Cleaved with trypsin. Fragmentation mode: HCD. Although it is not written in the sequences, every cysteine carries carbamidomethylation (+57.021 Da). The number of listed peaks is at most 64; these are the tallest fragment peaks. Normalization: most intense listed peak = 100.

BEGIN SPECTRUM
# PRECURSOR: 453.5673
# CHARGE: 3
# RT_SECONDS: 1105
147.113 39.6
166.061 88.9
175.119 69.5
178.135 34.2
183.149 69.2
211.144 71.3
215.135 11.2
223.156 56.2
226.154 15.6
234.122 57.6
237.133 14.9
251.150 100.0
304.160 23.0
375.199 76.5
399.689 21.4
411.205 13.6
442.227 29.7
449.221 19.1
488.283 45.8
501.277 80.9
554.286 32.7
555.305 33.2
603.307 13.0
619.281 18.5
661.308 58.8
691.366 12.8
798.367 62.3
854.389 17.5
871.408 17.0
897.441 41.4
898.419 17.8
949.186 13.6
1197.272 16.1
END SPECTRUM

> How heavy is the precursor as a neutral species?
1357.680 Da, obtained as 3 × (m/z − 1.00728).

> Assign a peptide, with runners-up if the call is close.
1) KPSEINSDIAER (very strong)

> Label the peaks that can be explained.
175.12 y1, 226.15 b2, 304.16 y2, 375.20 y3, 442.23 b4, 488.28 y4, 555.31 b5, 603.31 y5, 854.39 b8-NH3, 871.41 b8